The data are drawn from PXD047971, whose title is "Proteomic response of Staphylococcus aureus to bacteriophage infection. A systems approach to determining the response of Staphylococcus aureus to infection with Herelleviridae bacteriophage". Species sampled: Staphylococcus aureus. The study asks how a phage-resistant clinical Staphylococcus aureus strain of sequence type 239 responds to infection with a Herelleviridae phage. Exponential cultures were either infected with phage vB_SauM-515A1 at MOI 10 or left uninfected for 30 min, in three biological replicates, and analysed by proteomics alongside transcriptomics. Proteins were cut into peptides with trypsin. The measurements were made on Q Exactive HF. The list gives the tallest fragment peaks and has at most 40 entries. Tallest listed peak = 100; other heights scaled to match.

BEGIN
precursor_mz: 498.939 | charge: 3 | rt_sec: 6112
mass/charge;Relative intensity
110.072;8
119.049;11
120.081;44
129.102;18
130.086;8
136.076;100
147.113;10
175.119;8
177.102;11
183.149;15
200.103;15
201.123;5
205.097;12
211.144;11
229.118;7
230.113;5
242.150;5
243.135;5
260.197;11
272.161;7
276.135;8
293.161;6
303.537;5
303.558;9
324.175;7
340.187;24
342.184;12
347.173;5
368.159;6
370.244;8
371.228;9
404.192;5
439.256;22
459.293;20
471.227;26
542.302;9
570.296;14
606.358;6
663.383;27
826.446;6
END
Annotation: 120.081: F immonium | 129.102: y1-H2O | 130.086: y1-NH3 | 136.076: Y immonium | 147.113: y1 | 177.102: int(GF-CO) | 183.149: int(PI-CO) | 200.103: int(AQ) | 201.123: int(EV-CO) | 205.097: int(GF) | 211.144: int(PI) | 229.118: int(EV) | 242.150: int(QL) | 243.135: int(IE) | 260.197: y2 | 276.135: int(GFA) | 324.175: b3-H2O | 340.187: int(PIE) | 342.184: b3 | 347.173: int(FAQ) | 368.159: int(YGF) | 370.244: y3-H2O | 371.228: y3-NH3 | 404.192: int(GFAQ) | 439.256: int(PIEV) | 459.293: y4 | 471.227: b4 | 542.302: a5 | 570.296: b5 | 606.358: y5 | 663.383: y6 | 826.446: y7
Proposed sequence: MPIEVVYGFAQLK
Match confidence: 0.99
Other candidates: none
PTMs: none
Molecular formula: C71H111N15O18S
Calculated monoisotopic mass: 1493.7952 Da
Explained intensity: 89%
Bonds covered: 9 of 12
Protein: Fumarate hydratase class II (fumC, P64172)
Taxon: Staphylococcus aureus
Order not shown by the fragments: M1-I3, A10-Q11